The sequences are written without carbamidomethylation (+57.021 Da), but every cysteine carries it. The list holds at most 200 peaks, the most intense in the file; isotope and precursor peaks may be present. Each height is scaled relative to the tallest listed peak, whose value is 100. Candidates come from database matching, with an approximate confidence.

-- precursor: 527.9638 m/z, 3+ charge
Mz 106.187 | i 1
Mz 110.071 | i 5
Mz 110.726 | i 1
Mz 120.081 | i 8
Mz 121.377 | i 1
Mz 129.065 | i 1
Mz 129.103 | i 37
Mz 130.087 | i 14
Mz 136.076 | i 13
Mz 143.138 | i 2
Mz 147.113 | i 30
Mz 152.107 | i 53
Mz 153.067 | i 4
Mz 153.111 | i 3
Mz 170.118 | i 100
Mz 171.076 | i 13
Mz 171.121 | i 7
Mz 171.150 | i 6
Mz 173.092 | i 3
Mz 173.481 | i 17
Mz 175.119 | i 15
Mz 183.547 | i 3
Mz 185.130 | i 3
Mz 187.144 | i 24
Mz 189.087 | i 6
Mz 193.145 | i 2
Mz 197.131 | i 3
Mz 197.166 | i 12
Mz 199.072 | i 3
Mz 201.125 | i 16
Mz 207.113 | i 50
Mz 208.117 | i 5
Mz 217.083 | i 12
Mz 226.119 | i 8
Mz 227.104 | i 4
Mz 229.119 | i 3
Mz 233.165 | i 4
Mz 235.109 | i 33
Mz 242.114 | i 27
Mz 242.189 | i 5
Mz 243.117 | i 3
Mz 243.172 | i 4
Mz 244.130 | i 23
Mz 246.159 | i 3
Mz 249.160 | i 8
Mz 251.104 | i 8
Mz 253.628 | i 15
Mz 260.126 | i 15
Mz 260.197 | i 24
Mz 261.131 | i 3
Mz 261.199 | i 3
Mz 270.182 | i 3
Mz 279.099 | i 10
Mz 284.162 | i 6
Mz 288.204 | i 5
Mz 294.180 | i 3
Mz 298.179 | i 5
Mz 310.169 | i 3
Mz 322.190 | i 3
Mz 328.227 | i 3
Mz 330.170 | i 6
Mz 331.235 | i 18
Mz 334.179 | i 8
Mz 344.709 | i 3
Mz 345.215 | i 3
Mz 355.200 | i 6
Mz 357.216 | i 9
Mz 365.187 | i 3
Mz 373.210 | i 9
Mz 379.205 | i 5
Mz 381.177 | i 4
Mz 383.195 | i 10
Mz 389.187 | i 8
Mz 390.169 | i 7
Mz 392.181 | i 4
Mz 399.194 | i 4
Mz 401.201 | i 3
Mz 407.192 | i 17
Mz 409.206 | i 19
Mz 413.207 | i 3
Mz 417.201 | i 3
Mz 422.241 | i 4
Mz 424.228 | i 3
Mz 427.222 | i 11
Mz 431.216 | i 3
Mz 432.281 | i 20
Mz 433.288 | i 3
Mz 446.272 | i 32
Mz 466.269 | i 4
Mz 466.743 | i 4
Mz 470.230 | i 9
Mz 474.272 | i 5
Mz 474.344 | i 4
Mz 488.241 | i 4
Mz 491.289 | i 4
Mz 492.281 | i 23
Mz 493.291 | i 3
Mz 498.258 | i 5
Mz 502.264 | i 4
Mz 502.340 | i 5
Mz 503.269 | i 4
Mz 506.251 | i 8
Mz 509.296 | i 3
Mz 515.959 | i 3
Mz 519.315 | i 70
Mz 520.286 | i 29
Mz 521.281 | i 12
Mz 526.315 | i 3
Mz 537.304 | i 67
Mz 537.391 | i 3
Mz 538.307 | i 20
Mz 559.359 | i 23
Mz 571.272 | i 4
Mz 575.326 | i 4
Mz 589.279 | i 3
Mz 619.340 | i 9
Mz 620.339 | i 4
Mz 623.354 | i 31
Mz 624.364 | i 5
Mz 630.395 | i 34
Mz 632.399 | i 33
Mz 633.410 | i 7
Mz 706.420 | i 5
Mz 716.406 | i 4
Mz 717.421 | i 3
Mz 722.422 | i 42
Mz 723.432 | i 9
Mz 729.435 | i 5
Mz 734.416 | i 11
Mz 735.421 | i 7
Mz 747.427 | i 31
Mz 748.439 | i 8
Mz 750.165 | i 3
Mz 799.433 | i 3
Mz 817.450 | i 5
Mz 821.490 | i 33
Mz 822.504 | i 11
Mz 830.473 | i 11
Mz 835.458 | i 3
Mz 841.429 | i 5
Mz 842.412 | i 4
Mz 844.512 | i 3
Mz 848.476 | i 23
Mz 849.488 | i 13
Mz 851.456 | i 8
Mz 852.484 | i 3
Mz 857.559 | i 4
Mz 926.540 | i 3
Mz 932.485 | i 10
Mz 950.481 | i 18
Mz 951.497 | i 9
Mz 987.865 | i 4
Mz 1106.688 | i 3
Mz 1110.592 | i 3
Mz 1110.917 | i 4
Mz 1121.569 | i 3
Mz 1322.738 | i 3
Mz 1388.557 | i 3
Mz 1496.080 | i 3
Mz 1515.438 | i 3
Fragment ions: y1+ 147.11, y2+ 260.20, y3+ 331.24, y4+ 432.28, y5+ 519.32, y6+ 632.40, y7+ 747.43, y8+ 848.48, b2+ 244.13, b3+ 407.19, b5+ 734.42, b6+ 835.46, b7+ 950.48, y1-H2O+ 129.10, y1-NH3+ 130.09, y2-H2O+ 242.19, y2-NH3+ 243.17, y8-H2O+ 830.47, b2-H2O+ 226.12, b2-NH3+ 227.10, b3-H2O+ 389.19, b3-NH3+ 390.17, b4-H2O+ 502.26, b5-H2O+ 716.41, b6-H2O+ 817.45, b7-H2O+ 932.49, b7-H2O++ 466.74, STA-H2O internal 242.11, STA internal 260.13, ISTA internal 373.21, DYL internal 392.18, K[hydroxyisobutyryl]TD-H2O internal 413.21, TDIS internal 417.20, K[hydroxyisobutyryl]TD internal 431.22, YLK[hydroxyisobutyryl] internal 491.29, imm. Y 136.08, STA-H2O internal M+1 243.12, STA internal M+1 261.13, y2+ M+1 261.20, y4+ M+1 433.29, b5+ M+1 735.42
Best hit: KDYLK[hydroxyisobutyryl]TDISTALK [fairly confident, 90%]
Chemical formula: C71H120N16O24; Error: +2.2 ppm

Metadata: The biological material was derived from Mus musculus. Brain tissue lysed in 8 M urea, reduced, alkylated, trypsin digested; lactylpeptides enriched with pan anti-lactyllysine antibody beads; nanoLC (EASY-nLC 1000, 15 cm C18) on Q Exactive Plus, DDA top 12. Digest: trypsin. These are HCD spectra acquired on Q Exactive Plus.